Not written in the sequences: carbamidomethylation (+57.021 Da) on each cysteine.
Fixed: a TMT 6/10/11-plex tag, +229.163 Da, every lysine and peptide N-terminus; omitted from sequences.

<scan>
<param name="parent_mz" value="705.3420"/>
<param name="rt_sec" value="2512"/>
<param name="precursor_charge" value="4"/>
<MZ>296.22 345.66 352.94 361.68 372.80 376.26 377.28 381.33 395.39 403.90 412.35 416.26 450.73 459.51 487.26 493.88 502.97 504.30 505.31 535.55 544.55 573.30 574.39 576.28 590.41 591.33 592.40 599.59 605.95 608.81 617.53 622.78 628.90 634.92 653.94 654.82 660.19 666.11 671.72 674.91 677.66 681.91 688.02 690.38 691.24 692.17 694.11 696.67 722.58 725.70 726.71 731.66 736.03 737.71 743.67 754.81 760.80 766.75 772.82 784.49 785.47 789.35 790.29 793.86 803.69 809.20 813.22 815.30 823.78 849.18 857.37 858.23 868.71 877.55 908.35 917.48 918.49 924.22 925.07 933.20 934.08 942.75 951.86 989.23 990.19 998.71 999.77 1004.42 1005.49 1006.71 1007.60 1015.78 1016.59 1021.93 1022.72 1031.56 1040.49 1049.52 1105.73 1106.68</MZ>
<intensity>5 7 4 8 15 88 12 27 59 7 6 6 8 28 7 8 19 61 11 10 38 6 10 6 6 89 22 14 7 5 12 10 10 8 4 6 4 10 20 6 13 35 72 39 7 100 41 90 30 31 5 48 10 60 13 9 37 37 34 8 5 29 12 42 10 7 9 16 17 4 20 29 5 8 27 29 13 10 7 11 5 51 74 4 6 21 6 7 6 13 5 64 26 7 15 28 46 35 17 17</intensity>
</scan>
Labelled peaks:
y1 +K	376.26
y2 +Q	504.30
y3 +S	591.33
y3++	296.22
y4 +M	722.58
y4++	361.68
y5++ +T	412.35
y10++	736.03
y11++ +D	793.86
y12++ +Q	857.37
y14++ +ST	951.86
y15++ +Q	1015.78
b1 +W	416.26
b2 +C	576.28
b3 +N	690.38
b4 +V	789.35
b5 +Q	917.48
b6 +S	1004.42
b9++ +TQD	674.91
b12++ +EFE	877.55
b14++ +EL	998.71
y2-NH3	487.26
y3-H2O	573.30
y1 isotope	377.28
y2 isotope	505.31
y3 isotope	592.40
b3 isotope	691.24
b4 isotope	790.29
Best candidate: WCNVQSTQDEFEELTMSQK (99%)
Modified residues: only the fixed ones | Molecular formula: C115[13C]8H190N28[15N]2O41S2 | Calculated mass: 2817.3355 Da | Precursor mass error: +1.2 ppm | Bonds covered: 15 of 18 | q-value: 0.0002 | Source protein: Deoxycytidine kinase (DCK, P27707) | Location: 58-76 | Organism: Homo sapiens | Precursor neutral mass: 2817.339 Da | Residues whose order the peaks leave open: E10-E12, E13-L14

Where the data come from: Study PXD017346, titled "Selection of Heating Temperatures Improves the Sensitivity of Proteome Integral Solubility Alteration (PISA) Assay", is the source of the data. Species of origin: Homo sapiens. Recorded for this sample: material: cell line lysate. The digesting enzyme was trypsin. For these measurements the instrument was Orbitrap Fusion and fragmentation was done by CID. Fragments were measured at unit resolution, so match them within 0.5 m/z.